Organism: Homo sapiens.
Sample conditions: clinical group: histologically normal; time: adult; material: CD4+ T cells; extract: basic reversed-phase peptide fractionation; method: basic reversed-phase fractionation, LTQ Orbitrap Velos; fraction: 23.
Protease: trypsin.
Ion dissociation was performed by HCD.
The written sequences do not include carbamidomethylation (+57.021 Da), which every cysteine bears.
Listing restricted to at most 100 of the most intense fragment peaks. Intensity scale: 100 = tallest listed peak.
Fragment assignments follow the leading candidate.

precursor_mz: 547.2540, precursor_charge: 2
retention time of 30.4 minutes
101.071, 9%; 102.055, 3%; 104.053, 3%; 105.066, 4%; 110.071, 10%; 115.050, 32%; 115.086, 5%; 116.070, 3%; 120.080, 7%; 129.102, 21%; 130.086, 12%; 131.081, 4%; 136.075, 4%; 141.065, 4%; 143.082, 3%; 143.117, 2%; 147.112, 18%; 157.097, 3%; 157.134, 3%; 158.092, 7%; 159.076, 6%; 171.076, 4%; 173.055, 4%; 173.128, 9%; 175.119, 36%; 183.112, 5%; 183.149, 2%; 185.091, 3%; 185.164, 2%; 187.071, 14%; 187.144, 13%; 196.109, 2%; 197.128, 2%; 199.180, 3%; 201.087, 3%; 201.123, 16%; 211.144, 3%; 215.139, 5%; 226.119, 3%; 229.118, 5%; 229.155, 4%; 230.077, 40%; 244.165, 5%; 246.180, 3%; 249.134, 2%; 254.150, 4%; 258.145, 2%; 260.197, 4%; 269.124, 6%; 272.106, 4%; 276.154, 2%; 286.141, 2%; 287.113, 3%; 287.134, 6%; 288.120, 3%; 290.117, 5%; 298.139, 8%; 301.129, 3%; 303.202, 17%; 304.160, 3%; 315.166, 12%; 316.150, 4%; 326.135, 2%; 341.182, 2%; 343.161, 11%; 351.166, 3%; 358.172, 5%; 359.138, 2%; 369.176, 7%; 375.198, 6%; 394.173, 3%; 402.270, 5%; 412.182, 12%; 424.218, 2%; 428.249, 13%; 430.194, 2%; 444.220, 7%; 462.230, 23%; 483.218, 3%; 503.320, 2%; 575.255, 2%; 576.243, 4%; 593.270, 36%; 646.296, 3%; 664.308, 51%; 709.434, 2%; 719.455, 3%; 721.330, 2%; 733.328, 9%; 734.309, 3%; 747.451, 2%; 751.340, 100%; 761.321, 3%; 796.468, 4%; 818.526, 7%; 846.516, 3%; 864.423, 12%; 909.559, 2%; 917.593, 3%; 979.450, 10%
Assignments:
E immonium	102.055
M immonium	104.053
b1	115.050
internal-SA-CO	131.081
internal-SA-H2O	141.065
y1-NH3	158.092
internal-SA	159.076
internal-LS-CO	173.128
y1	175.119
internal-LS-H2O	183.112
internal-AE	201.087
internal-LS	201.123
internal-DL	229.118
b2	230.077
internal-SAM-H2O	272.106
y2-NH3	287.134
internal-SAE	288.120
internal-SAM	290.117
internal-DLS-H2O	298.139
y2	304.160
a3	315.166
internal-DLS	316.150
b3	343.161
y3-NH3	358.172
y3	375.198
b4-H2O	412.182
b4	430.194
y4-H2O	444.220
y4	462.230
b5-H2O	483.218
y5-H2O	575.255
y5-NH3	576.243
y5	593.270
y6-H2O	646.296
y6	664.308
y7-H2O	733.328
y7-NH3	734.309
y7	751.340
y8	864.423
y9	979.450
Proposed peptide: [+43.0058]-ADLSAMSAER
Probability: 99%
Chemical formula: C42H72N14O18S
Precursor mass error: +5.9 ppm
Explained intensity: 64%
Bonds covered: 9 of 9
Taxon: Homo sapiens
Observed mass: 1092.493 Da
Order not fixed by the main ion series: none